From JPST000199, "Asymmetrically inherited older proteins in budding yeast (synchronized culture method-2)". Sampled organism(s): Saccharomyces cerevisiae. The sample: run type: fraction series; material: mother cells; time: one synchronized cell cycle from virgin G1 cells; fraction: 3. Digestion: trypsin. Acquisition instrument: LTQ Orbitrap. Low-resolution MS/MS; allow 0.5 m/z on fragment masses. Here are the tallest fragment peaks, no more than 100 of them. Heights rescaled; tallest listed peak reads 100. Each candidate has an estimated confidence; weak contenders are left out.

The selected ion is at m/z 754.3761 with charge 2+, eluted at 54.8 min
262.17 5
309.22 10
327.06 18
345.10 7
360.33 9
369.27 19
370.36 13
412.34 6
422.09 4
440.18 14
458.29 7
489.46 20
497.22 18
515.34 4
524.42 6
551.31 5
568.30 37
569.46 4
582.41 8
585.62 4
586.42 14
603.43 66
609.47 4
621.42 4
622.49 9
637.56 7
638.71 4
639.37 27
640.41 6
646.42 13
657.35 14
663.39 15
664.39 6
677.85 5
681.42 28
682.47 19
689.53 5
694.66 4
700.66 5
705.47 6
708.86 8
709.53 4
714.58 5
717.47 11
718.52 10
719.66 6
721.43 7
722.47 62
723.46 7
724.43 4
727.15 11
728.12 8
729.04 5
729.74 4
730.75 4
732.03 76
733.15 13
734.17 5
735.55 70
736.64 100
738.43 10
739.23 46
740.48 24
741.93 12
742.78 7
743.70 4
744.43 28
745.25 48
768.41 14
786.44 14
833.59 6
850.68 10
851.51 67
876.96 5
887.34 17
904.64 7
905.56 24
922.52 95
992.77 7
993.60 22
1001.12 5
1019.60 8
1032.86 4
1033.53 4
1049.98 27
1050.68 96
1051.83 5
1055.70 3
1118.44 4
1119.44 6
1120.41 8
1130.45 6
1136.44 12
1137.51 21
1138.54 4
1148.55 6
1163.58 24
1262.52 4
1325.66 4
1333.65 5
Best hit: ESQIGAAELNENAR(+6.02), probability 99%
Formula: C54[13C]6H100N20O25
Calculated monoisotopic mass: 1506.7370 Da
Backbone bonds with an ion: 8 of 13
From protein: Transcription regulatory protein SNF12 (SNF12, P53628)
Residues: 458-471
Protein's organism: Saccharomyces cerevisiae
Neutral mass: 1506.738 Da
Peak labels: y10 1050.68, y8 922.52, y7 851.51, y6 722.47, prec-H2O²⁺ 745.25, b6-H2O 568.30, b7-H2O 639.37, y11 1163.58, y8-NH3 905.56, y9 993.60, b5-H2O or y9²⁺ 497.22, b8-H2O 768.41, b6 586.42, b8 786.44, b7 657.35, y12²⁺ 646.42, y11²⁺ 582.41, b4 458.29, y6 M+1 723.46, y6-NH3 705.47, y10 M+1 1051.83, b5 515.34, y5 609.47, y10-NH3 1033.53